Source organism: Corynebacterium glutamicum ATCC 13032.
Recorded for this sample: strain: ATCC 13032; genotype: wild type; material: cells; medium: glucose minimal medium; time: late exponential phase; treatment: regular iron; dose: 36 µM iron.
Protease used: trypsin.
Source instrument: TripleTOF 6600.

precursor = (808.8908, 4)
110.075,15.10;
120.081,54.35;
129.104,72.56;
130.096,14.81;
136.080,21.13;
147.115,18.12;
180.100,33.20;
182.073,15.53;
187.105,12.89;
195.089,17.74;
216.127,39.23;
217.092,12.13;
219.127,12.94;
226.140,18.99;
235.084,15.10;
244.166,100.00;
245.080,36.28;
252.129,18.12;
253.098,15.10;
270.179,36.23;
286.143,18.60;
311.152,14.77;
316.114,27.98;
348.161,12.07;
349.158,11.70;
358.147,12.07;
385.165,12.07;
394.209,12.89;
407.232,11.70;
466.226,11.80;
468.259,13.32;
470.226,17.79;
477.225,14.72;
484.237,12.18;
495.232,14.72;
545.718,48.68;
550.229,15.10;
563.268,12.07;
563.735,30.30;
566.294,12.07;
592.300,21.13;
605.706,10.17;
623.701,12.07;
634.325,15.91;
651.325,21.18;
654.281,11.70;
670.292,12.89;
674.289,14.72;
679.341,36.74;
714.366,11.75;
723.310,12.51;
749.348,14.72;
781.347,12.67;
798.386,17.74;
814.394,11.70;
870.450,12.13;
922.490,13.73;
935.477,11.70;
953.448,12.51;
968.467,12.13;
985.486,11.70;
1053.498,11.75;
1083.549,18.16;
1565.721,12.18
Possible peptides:
* SKLM[Oxidation]SADEAAQFVNHGDKVGFSGFTGAGYPK	0.60
Neutral mass: 3231.534 Da
Assigned peaks: 120.081 (imm F) | 129.104 (y(1)-18) | 147.115 (y(1)) | 244.166 (y(2)) | 316.114 (ADE internal) | 348.161 (LM[Oxidation]S internal) | 407.232 (y(3)) | 484.237 (y(10)-17^2+) | 592.300 (y(6)) | 634.325 (b(6)) | 749.348 (b(7)) | 798.386 (b(23)^3+) | 814.394 (b(15)-18^2+)